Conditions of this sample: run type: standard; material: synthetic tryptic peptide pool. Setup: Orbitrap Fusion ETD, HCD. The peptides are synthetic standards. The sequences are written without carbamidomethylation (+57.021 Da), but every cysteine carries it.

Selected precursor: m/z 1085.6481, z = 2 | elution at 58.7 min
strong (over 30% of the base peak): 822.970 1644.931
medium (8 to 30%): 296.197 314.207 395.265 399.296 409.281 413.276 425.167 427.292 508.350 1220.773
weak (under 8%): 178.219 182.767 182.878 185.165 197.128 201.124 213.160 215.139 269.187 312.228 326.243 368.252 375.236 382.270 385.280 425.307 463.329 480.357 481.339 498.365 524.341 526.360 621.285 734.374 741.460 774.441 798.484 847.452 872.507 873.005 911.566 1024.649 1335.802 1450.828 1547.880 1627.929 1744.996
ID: LTVLVPPDDPVILGGPVISLR
Probability: 0.99
PTMs: none; Chemical formula: C101H172N24O28; Error: +2.0 ppm; Intensity explained: 91%; Backbone bonds with an ion: 13 of 20; Residues whose order the peaks leave open: L1-T2, P10-V11, G15-I18, S19-R21
Peak assignments:
y3 +SLR	375.236
y7	741.460
y8 +G	798.484
y9 +L	911.566
y10 +I	1024.649
y12 +PV	1220.773
y13 +D	1335.802
y14 +D	1450.828
y15 +P	1547.880
y15++	774.441
y16 +P	1644.931
y16++	822.970
y17++ +V	872.507
b2 +LT	215.139
b3 +V	314.207
b4 +L	427.292
b5 +V	526.360
b2-H2O	197.128
b3-H2O	296.197
b4-H2O	409.281
b5-H2O	508.350
a4	399.296
a5	498.365
VL-CO internal	185.165
TV internal	201.124
VL internal	213.160
VLV internal	312.228
VIL internal	326.243
TVLV internal	413.276
PPDD internal	425.167
PPDDPV internal	621.285
y17++ 13C	873.005